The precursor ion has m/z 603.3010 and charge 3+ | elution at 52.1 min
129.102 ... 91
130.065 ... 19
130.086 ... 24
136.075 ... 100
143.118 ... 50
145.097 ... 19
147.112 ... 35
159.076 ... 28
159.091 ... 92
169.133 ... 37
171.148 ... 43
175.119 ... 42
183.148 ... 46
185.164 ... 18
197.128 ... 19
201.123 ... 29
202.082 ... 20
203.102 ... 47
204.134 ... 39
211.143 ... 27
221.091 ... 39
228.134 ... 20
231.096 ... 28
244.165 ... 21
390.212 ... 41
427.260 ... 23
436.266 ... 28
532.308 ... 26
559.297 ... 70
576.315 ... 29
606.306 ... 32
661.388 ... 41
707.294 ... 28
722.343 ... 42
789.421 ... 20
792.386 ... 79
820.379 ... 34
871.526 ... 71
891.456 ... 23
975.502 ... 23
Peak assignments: y1 at 147.112, y5 at 606.306, y6 at 792.386, y7 at 891.456, b2 at 202.082, b6 at 707.294, b7 at 820.379, y1-H2O at 129.102, y1-NH3 at 130.086, imm(W) at 159.091
Peptide call: NSDKFDLPVWSD(cam)TVK, probability 70%; something unlisted, probability 30%
Measured neutral mass: 1806.881 Da

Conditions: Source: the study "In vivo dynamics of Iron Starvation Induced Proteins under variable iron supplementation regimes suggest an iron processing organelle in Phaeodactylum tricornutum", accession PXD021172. The sample was taken from Phaeodactylum tricornutum. Recorded for this sample: material: cells. The digestion used trypsin. Acquisition instrument: Q Exactive Plus.